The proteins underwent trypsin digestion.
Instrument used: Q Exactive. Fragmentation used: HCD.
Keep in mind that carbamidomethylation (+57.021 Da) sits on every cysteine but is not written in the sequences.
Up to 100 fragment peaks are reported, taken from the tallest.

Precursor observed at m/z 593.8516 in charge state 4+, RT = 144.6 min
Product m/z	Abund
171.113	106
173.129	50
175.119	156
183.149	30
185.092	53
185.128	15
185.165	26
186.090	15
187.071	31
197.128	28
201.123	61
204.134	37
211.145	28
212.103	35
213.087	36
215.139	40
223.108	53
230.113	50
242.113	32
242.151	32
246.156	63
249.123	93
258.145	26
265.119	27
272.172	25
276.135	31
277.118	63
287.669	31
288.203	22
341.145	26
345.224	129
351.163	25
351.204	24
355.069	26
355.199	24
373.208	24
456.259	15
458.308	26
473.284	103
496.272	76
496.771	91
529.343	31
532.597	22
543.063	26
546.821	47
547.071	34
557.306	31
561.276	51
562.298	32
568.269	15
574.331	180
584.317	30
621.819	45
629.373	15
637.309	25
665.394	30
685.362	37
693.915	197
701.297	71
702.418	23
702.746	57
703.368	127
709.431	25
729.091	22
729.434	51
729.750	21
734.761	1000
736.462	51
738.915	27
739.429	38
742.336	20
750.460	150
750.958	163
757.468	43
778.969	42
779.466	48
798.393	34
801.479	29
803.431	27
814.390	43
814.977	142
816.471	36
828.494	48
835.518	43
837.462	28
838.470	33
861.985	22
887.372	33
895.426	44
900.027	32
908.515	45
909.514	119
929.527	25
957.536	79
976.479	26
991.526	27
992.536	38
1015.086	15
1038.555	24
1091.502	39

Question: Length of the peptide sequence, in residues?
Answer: The peptide is 22 residues long.

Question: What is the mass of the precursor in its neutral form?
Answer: Applying (m/z − 1.00728) × 4 yields 2371.377 Da.

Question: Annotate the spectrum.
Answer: 175.119 (y1 +R); 246.156 (y2 +A); 345.224 (y3 +V); 473.284 (y4 +Q); 574.331 (y5 +T); 287.669 (y5(2+)); 703.368 (y6 +E); 816.471 (y7 +L); 861.985 (y16(2+)); 702.418 (y19(3+) +LLR); 734.761 (y20(3+) +P); 171.113 (b2 +AV); 750.460 (b14(2+)); 778.969 (b15(2+) +G); 835.518 (b16(2+) +L); 900.027 (b17(2+) +E); 456.259 (y4-NH3); 557.306 (y5-NH3); 685.362 (y6-H2O); 183.149 (internal PL-CO); 197.128 (internal VP); 211.145 (internal PL); 212.103 (internal TQ-H2O); 230.113 (internal TQ); 258.145 (internal VGT); 750.958 (b14(2+) M+1); 779.466 (b15(2+) M+1)

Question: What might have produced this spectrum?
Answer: AVPLLRPERPLVGTGLETQVAR
Certainty: high

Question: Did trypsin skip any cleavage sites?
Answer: No site was missed.